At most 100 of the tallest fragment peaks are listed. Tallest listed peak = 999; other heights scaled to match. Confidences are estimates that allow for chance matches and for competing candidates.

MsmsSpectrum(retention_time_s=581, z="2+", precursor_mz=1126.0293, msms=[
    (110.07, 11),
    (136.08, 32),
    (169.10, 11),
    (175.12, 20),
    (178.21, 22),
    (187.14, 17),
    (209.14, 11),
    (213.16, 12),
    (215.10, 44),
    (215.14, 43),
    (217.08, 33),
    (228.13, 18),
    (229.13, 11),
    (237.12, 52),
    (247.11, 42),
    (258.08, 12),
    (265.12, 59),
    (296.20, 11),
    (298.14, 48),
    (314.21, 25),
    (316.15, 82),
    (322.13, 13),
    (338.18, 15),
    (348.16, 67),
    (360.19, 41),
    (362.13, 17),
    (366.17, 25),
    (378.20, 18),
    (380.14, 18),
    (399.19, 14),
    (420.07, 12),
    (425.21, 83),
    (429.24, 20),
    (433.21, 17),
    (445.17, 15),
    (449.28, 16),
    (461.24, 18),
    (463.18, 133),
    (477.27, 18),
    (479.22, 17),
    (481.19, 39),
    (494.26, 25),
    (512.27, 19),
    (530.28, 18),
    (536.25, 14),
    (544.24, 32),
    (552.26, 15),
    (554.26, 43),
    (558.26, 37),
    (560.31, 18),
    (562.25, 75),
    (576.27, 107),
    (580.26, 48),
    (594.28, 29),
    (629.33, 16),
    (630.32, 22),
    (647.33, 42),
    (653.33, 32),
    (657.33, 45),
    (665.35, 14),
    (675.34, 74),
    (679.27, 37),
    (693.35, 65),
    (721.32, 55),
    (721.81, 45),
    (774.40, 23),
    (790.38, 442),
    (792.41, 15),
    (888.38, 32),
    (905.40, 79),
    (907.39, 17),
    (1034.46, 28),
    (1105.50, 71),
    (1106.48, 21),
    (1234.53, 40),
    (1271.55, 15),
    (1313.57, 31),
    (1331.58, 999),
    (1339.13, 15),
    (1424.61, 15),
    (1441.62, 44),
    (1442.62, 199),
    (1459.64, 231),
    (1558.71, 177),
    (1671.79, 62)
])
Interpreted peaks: imm. H = 110.07; imm. Y = 136.08; y1 = 175.12; int. TL-CO = 187.14; int. LV = 213.16; b2 = 215.10; int. TL = 215.14; int. DT = 217.08; int. VQ = 228.13; int. TY-CO = 237.12; int. TY-H2O = 247.11; int. TY = 265.12; int. TLV-H2O = 296.20; b3-H2O = 298.14; int. TLV = 314.21; b3 = 316.15; y2 = 338.18; int. TYT-H2O = 348.16; int. YTL-H2O = 360.19; int. DTY-H2O = 362.13; int. TYT = 366.17; int. YTL = 378.20; int. DTY = 380.14; y3 = 425.21; int. YTLV = 477.27; b4 = 479.22; int. DTYT = 481.19; y4-H2O = 536.25; y9-H2O^2 = 544.24; a5 = 552.26; y4 = 554.26; b5-H2O = 562.25; b5 = 580.26; y5 = 653.33; a6 = 665.35; b6-H2O = 675.34; int. PEAEDH = 679.27; b6 = 693.35; y12-H2O^2 = 721.32; y12-NH3^2 = 721.81; b7-H2O = 774.40; y6 = 790.38; b7 = 792.41; y7-NH3 = 888.38; y7 = 905.40; y8 = 1034.46; y9 = 1105.50; y10 = 1234.53; y11-H2O = 1313.57; y11 = 1331.58; y12-H2O = 1441.62; y12-NH3 = 1442.62; y12 = 1459.64; y13 = 1558.71; y14 = 1671.79
Peptide matches:
#1 VDTYTLVQPEAEDHVESYR, 99%
Formula: C98H147N25O36 | Calculated mass: 2250.0441 Da | Precursor mass error: -0.0 ppm | Matched intensity: 83% | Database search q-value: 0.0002 | Residues whose order the peaks leave open: V1-D2

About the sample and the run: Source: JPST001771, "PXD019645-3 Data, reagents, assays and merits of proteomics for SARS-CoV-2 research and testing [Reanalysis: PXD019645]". The protease used was trypsin. Mass spectrometer: Orbitrap Fusion Lumos.